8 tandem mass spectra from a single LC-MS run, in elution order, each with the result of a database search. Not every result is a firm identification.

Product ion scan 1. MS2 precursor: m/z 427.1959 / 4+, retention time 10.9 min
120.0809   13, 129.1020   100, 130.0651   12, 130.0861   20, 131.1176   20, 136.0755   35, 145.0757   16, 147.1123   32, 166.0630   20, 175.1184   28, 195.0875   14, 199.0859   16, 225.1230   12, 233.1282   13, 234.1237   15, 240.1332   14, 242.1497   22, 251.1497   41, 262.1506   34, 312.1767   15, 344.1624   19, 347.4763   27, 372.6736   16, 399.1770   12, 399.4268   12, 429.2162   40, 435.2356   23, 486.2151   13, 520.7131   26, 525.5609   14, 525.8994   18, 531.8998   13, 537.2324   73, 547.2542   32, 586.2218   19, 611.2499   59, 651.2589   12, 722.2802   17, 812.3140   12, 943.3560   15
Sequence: IHTGEKPYGC(cam)AQC(cam)GK
ID confidence: unlikely, 30%
Alternative assignments: IHTGEKPYAC(cam)GQC(cam)GK (unlikely, 25%)
Different peptides fit this precursor.
Fragment assignments (first sequence):
* 147.1123 = y1 +K
* 520.7131 = y9(2+)
* 251.1497 = b2 +IH
* 129.1020 = y1-H2O
* 130.0861 = y1-NH3
* 136.0755 = imm(Y)

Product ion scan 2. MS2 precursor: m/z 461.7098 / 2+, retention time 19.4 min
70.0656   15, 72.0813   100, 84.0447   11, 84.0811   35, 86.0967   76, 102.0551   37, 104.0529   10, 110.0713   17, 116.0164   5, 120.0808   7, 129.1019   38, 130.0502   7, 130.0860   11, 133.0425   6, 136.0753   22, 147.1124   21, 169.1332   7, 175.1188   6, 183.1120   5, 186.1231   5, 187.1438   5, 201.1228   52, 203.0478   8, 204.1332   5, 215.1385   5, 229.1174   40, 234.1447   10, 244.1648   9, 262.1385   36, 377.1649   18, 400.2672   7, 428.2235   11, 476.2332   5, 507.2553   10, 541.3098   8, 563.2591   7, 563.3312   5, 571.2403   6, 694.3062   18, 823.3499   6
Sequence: VEMSVN(deam)DK
ID confidence: probable, 90%
Mods: deamidation on N6
Theoretical neutral mass: 921.4113 Da
Error: -6.8 ppm
From protein: tRNA (guanine(27)-N(2))-dimethyltransferase (TRMT1L, Q7Z2T5)
Fragment assignments:
* 147.1124 = y1 +K
* 262.1385 = y2 +D
* 377.1649 = y3 +N(deam)
* 476.2332 = y4 +V
* 563.2591 = y5 +S
* 694.3062 = y6 +M
* 823.3499 = y7 +E
* 229.1174 = b2 +VE
* 129.1019 = y1-H2O
* 130.0860 = y1-NH3
* 201.1228 = a2
* 72.0813 = imm(V)
* 84.0447 = imm(E-H2O)
* 84.0811 = imm(K-NH3)
* 102.0551 = imm(E)
* 104.0529 = imm(M)

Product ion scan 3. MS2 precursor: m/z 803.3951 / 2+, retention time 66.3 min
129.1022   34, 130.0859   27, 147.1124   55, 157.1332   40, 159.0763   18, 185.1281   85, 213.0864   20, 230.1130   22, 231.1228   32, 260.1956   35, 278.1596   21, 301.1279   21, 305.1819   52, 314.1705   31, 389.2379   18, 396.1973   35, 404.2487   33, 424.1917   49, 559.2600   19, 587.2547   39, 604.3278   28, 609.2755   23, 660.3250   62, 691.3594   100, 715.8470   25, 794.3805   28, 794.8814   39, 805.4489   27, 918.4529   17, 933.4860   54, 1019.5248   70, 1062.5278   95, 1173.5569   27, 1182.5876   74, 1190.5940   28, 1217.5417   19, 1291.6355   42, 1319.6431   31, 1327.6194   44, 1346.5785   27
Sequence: LAETQEEISAEVSAK picked at isotope +1
ID confidence: likely, 80%
Alternative assignments: LAETQ(deam)EEISAEVSAK (unlikely, 10%)
Either deamidation, or the instrument picked a heavier isotope.
From protein: Putative RNA-binding protein Luc7-like 1 (LUC7L, Q9NQ29)
Fragment assignments (first sequence):
* 147.1124 = y1 +K
* 305.1819 = y3 +SA
* 404.2487 = y4 +V
* 604.3278 = y6 +AE
* 691.3594 = y7 +S
* 933.4860 = y9 +EI
* 1062.5278 = y10 +E
* 1190.5940 = y11 +Q
* 1291.6355 = y12 +T
* 185.1281 = b2 +LA
* 314.1705 = b3 +E
* 129.1022 = y1-H2O
* 130.0859 = y1-NH3
* 1173.5569 = y11-NH3
* 157.1332 = a2
* 159.0763 = internal SA
* 230.1130 = internal TQ

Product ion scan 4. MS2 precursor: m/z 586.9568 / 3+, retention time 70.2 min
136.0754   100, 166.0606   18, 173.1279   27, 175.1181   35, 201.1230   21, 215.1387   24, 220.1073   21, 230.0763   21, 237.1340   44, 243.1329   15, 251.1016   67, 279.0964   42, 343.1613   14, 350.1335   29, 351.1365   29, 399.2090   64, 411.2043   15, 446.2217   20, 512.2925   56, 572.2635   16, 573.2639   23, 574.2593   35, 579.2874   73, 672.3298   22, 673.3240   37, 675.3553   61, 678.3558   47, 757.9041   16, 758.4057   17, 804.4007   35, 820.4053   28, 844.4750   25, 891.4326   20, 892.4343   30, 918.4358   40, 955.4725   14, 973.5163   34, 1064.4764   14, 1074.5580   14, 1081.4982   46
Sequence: VHN(deam)NIVYNEYISHR
ID confidence: possible, 60%
Alternative assignments: VHNN(deam)IVYNEYISHR (possible, 40%)
The site of the modification is ambiguous.
From protein: DNA/RNA-binding protein KIN17 (KIN, O60870)
Fragment assignments (first sequence):
* 175.1181 = y1 +R
* 399.2090 = y3 +SH
* 512.2925 = y4 +I
* 675.3553 = y5 +Y
* 804.4007 = y6 +E
* 918.4358 = y7 +N
* 1081.4982 = y8 +Y
* 237.1340 = b2 +VH
* 579.2874 = b5 +N(deam)NI
* 678.3558 = b6 +V
* 1064.4764 = y8-NH3
* 173.1279 = internal IS-CO
* 201.1230 = internal IS
* 230.0763 = internal N(deam)N
* 343.1613 = internal N(deam)NI
* 136.0754 = imm(Y)

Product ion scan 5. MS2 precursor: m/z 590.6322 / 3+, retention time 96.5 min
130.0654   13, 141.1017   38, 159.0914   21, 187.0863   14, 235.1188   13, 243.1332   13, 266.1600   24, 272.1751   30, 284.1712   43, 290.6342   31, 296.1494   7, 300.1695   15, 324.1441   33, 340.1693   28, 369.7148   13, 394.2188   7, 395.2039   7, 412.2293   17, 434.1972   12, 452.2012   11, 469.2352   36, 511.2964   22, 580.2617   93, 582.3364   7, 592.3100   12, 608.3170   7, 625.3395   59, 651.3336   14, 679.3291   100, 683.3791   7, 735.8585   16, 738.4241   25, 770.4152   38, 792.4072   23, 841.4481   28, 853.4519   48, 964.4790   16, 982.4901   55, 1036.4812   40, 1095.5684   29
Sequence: IWTEN(deam)GNLASTLGQHK
ID confidence: possible, 45%
Alternative assignments: IWTEDGNLASTLGQHK (unlikely, 30%); IWTENGN(deam)LASTLGQHK (unlikely, 10%)
Fragment assignments (first sequence):
* 284.1712 = y2 +HK
* 412.2293 = y3 +Q
* 582.3364 = y5 +LG
* 683.3791 = y6 +T
* 770.4152 = y7 +S
* 841.4481 = y8 +A
* 735.8585 = y14(2+)
* 300.1695 = b2 +IW
* 266.1600 = y2-H2O
* 394.2188 = y3-H2O
* 395.2039 = y3-NH3
* 272.1751 = a2
* 159.0914 = imm(W)

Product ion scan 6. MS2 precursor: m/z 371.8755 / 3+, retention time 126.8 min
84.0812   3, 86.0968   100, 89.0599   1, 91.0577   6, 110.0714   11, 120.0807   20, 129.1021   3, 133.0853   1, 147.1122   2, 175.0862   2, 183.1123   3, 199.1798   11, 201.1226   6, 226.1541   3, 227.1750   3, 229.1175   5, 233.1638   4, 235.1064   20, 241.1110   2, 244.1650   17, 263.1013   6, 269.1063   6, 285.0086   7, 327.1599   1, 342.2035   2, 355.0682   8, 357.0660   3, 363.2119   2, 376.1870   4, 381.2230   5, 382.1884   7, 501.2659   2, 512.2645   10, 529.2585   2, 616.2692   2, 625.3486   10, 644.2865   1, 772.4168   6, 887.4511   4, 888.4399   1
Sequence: ILN(deam)FLMHPK
ID confidence: confident, 99%
Mods: deamidation on N3
Theoretical neutral mass: 1112.6052 Da
Error: -0.5 ppm
From protein: Protein DEK (DEK, P35659)
Fragment assignments:
* 147.1122 = y1 +K
* 244.1650 = y2 +P
* 381.2230 = y3 +H
* 512.2645 = y4 +M
* 625.3486 = y5 +L
* 772.4168 = y6 +F
* 887.4511 = y7 +N(deam)
* 227.1750 = b2 +IL
* 342.2035 = b3 +N(deam)
* 129.1021 = y1-H2O
* 226.1541 = y2-H2O
* 363.2119 = y3-H2O
* 199.1798 = a2
* 201.1226 = internal LN(deam)-CO
* 229.1175 = internal LN(deam)
* 235.1064 = internal N(deam)F-CO
* 241.1110 = internal MH-CO
* 263.1013 = internal N(deam)F
* 269.1063 = internal MH
* 376.1870 = internal LN(deam)F
* 382.1884 = internal LMH
* 529.2585 = internal FLMH
* 84.0812 = imm(K-NH3)
* 86.0968 = imm(L/I)
* 110.0714 = imm(H)
* 120.0807 = imm(F)

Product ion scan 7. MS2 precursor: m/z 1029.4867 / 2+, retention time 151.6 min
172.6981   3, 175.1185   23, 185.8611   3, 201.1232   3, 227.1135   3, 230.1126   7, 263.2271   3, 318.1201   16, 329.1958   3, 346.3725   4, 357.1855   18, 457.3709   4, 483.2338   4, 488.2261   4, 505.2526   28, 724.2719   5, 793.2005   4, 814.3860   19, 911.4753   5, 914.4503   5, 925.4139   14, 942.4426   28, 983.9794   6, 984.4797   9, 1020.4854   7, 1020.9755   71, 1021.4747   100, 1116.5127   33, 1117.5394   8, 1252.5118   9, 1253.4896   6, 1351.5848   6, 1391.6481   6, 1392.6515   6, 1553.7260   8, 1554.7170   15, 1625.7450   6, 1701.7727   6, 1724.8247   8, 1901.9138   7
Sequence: RAEFYFQPWAQEAVC(cam)R
ID confidence: probable, 90%
Mods: carbamidomethylation on C15
Theoretical neutral mass: 2056.9578 Da
Error: +0.5 ppm
From protein: SWI/SNF-related matrix-associated actin-dependent regulator of chromatin subfamily D member 1 (SMARCD1, Q96GM5)
Fragment assignments:
* 175.1185 = y1 +R
* 505.2526 = y4 +AVC(cam)
* 1116.5127 = y9
* 1391.6481 = y11 +FQ
* 1554.7170 = y12 +Y
* 1701.7727 = y13 +F
* 357.1855 = b3 +RAE
* 814.3860 = b6 +FYF
* 942.4426 = b7 +Q
* 1553.7260 = b12
* 318.1201 = y2-NH3
* 488.2261 = y4-NH3
* 925.4139 = b7-NH3
* 1021.4747 = b8-H2O
* 329.1958 = a3
* 914.4503 = a7
* 1020.4854 = precursor-H2O(2+)
* 1020.9755 = precursor-NH3(2+)
* 483.2338 = internal QPWA
* 1392.6515 = y11 13C

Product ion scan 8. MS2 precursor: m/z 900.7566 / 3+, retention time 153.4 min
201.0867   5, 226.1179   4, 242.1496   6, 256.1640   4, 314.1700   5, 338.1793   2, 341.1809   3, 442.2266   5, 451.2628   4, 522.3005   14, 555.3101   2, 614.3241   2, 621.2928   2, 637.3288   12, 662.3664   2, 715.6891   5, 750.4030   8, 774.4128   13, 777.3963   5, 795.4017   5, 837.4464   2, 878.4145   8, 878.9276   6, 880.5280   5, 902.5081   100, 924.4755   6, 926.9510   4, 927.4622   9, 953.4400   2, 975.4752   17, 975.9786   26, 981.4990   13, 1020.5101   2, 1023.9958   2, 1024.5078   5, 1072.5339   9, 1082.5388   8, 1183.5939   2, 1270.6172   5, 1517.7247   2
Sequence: AIAFTQYPQYSC(cam)STTGSSLN(deam)AIYR
ID confidence: confident, 99%
Mods: carbamidomethylation on C12 and deamidation on N20
Theoretical neutral mass: 2699.2537 Da
Error: -2.1 ppm
From protein: Ferrochelatase, mitochondrial (FECH, P22830)
Fragment assignments:
* 338.1793 = y2 +YR
* 451.2628 = y3 +I
* 522.3005 = y4 +A
* 637.3288 = y5 +N(deam)
* 750.4030 = y6 +L
* 837.4464 = y7 +S
* 924.4755 = y8 +S
* 981.4990 = y9 +G
* 1082.5388 = y10 +T
* 953.4400 = y17(2+)
* 256.1640 = b3 +AIA
* 795.4017 = b7
* 1020.5101 = b9 +PQ
* 1183.5939 = b10 +Y
* 1270.6172 = b11 +S
* 614.3241 = b6-H2O
* 777.3963 = b7-H2O

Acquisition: The biological source of the sample is Homo sapiens. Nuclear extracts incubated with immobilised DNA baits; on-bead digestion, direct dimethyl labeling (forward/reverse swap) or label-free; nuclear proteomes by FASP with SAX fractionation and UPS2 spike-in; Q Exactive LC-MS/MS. Experimental condition: strain: K562; treatment: none (nuclear proteome); extract: nuclear extract, FASP digest; method: label-free, SAX fractionation; fraction: SAX pH 6. Proteolysis was carried out with trypsin. Fragmentation | HCD.